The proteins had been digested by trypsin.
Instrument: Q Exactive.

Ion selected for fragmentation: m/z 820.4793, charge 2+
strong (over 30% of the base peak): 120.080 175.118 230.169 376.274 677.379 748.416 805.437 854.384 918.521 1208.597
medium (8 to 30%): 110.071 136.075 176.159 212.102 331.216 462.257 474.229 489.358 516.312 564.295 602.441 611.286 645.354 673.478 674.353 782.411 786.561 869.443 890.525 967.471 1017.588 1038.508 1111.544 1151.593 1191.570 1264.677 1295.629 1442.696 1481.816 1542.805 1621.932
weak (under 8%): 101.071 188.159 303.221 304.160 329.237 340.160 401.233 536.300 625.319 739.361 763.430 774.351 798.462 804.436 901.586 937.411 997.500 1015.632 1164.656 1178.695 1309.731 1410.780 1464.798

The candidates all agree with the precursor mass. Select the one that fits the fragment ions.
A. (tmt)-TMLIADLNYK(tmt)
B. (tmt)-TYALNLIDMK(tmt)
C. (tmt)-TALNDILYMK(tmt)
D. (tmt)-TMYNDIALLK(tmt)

Pick D, (tmt)-TMYNDIALLK(tmt). b and y ions with a match: 6 for A, 4 for B, 4 for C and 18 for D.

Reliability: 99%
Peak annotations: 136.075: Y immonium; 230.169: tag ion; 303.221: a1; 331.216: b1; 376.274: y1; 462.257: b2; 489.358: y2; 602.441: y3; 625.319: b3; 673.478: y4; 739.361: b4; 786.561: y5; 854.384: b5; 901.586: y6; 967.471: b6; 1015.632: y7; 1038.508: b7; 1151.593: b8; 1178.695: y8; 1264.677: b9; 1309.731: y9